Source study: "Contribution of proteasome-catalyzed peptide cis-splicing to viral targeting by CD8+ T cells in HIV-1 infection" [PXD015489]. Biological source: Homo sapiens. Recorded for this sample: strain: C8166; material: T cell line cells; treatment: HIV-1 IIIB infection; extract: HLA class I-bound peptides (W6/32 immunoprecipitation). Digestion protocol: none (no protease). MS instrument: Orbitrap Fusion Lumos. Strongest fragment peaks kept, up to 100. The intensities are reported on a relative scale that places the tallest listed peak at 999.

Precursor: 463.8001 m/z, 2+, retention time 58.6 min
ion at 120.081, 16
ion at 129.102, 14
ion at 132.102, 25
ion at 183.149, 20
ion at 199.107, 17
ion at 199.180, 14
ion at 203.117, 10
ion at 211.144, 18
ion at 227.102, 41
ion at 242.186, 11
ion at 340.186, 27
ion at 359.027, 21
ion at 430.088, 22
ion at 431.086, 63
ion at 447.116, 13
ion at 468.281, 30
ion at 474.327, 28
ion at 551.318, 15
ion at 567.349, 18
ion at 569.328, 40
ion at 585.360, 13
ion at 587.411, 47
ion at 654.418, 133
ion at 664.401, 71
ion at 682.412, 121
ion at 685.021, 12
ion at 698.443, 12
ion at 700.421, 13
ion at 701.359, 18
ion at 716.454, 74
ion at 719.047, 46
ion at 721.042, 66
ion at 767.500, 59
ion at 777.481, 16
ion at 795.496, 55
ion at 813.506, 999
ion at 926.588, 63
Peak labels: 813.506 (y7); 654.418 (a6); 682.412 (b6); 716.454 (y6); 664.401 (b6-H2O); 926.588 (parent); 767.500 (a7); 795.496 (b7); 587.411 (y5); 227.102 (internal-PE); 569.328 (internal-PEIKT); 468.281 (internal-PEIK); 474.327 (y4); 340.186 (b3); 132.102 (y1); 183.149 (a2); 211.144 (b2); 199.107 (internal-PE-CO); 777.481 (b7-H2O); 698.443 (y6-H2O); 242.186 (internal-IK)
Proposed sequence: IPEIKTIL
Confidence: low, 50%
Not ruled out: LPELTKLL - low, 50%
Observed mass: 925.586 Da